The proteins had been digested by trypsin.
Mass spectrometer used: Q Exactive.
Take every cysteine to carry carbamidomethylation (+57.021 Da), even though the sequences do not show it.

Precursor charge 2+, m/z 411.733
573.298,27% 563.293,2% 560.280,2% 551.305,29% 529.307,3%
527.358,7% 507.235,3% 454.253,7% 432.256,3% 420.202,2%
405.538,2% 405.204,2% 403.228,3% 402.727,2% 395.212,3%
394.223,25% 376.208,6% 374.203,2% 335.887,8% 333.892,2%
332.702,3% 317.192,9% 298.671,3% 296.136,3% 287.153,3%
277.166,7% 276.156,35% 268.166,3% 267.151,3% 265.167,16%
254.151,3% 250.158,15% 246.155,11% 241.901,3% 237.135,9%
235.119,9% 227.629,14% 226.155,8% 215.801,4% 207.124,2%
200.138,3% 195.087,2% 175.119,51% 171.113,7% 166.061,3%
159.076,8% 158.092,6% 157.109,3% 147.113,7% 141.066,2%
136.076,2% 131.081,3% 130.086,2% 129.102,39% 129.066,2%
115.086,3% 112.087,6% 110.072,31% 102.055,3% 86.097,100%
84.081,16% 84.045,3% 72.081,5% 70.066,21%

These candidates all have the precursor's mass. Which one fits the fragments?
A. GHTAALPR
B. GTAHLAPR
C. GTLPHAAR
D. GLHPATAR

Answer: C (GTLPHAAR).

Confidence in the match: almost certain
Ions assigned: 70.066 Imm-P | 86.097 Imm-L/I | 110.072 Imm-H | 112.087 Imm-R-NH3 | 131.081 a2 | 141.066 b2-H2O | 157.109 y1-H2O | 158.092 y1-NH3 | 159.076 b2 | 175.119 y1 | 207.124 int. PH-CO | 227.629 y4++ | 235.119 int. PH | 246.155 y2 | 254.151 b3-H2O | 276.156 y5++ | 317.192 y3 | 332.702 y6++ | 402.727 precursor-H2O++ | 454.253 y4 | 551.305 y5